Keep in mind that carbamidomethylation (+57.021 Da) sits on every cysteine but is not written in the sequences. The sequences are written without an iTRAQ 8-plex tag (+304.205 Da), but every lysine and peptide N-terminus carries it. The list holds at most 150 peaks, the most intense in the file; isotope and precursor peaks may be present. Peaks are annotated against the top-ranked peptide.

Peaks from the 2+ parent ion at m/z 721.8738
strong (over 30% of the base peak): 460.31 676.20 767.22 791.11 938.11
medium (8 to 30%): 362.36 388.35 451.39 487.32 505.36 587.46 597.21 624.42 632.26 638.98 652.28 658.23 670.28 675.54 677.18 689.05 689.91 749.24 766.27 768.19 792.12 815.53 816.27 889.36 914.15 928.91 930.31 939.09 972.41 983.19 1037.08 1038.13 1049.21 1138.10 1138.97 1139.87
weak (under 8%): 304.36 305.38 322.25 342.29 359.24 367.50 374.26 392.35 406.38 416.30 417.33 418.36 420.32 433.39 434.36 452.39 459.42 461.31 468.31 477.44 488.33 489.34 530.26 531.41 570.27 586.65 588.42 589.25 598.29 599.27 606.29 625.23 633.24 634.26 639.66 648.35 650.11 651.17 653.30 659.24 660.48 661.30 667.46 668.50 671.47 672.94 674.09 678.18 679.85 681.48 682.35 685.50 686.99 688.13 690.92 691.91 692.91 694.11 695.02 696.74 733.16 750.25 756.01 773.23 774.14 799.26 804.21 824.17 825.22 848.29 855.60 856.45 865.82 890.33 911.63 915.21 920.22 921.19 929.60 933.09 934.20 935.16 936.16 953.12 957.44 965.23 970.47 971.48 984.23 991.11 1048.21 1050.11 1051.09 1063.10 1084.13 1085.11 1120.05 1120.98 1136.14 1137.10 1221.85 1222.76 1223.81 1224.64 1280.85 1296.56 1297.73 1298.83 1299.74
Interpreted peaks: [(676.20, "y6"), (767.22, "b4"), (460.31, "y4"), (791.11, "y7"), (938.11, "y8"), (677.18, "y6 iso1"), (652.28, "b3"), (624.42, "a3"), (768.19, "b4 iso1"), (505.36, "b2"), (749.24, "b4-18"), (487.32, "b2-18"), (939.09, "y8 iso1"), (983.19, "b6"), (792.12, "y7 iso1"), (658.23, "y6-18"), (461.31, "y4 iso1"), (920.22, "y8-18"), (984.23, "b6 iso1"), (653.30, "b3 iso1"), (634.26, "b3-18"), (773.23, "y7-18"), (488.33, "b2-18 iso1")]
Call: TVFN(deam)SETPSR
Match probability: 99%
Modifications: deamidation on N4 | Theoretical neutral mass: 1441.7356 Da | Precursor mass error: -1.8 ppm | Intensity explained: 38% | Protein: Target of myb1 homolog (Chicken), isoform CRA_a (Tom1, A6JY95) | Precursor neutral mass: 1441.733 Da | Residues whose order the peaks leave open: T1-V2, S5-E6, T7-R10

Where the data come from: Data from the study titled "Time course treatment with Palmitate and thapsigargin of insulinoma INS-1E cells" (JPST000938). The sample originates from Rattus rattus. The digesting enzyme was trypsin. Setup: LTQ Orbitrap Velos, CID. Fragment masses are of low resolution, good to about 0.5 m/z.